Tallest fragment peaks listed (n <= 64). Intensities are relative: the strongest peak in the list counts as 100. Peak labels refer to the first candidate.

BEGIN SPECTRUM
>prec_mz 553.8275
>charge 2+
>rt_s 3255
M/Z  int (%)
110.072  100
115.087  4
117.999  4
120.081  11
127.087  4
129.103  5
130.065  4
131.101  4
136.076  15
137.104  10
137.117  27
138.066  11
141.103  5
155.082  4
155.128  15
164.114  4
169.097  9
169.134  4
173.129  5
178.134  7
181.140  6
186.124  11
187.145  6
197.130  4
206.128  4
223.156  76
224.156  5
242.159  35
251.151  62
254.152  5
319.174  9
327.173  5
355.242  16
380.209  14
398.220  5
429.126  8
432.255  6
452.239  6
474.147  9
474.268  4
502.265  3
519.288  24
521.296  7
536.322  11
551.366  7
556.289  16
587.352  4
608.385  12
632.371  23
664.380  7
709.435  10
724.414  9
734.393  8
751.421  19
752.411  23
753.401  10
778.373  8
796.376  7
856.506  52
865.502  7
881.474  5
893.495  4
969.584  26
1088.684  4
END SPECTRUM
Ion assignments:
155.128 → y1
242.159 → y2
355.242 → y3
551.366 → y5
608.385 → y6
709.435 → y7
856.506 → y8
969.584 → y9
251.151 → b2
398.220 → b3
556.289 → b5
327.173 → b6++
752.411 → b7
865.502 → b8
137.117 → y1-H2O
380.209 → b3-H2O
734.393 → b7-H2O
223.156 → a2
724.414 → a7
127.087 → internal-GP-CO
155.082 → internal-GP
169.134 → internal-PV-CO
197.130 → internal-PV
254.152 → internal-GPV
110.072 → imm. H
120.081 → imm. F
Proposed peptide: HLFTGPVLSK[Label:13C(6)15N(2)] [confident, 99%]
Monoisotopic mass: 1105.6375 Da; Precursor error: +2.6 ppm; Bonds covered: 9 of 9; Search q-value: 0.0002; Protein: Fumarylacetoacetase (FAH, P16930); Location: 48-57; Species: Homo sapiens; Neutral mass: 1105.640 Da; Stretches of unproven order: none

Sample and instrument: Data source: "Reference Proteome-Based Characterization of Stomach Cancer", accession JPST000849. Source organism: Homo sapiens. Experimental condition: strain: SNU-1; material: cells; health: stomach cancer; fraction: fraction 7. The enzyme used for digestion was trypsin. Precursors were fragmented using HCD; instrument: Q Exactive.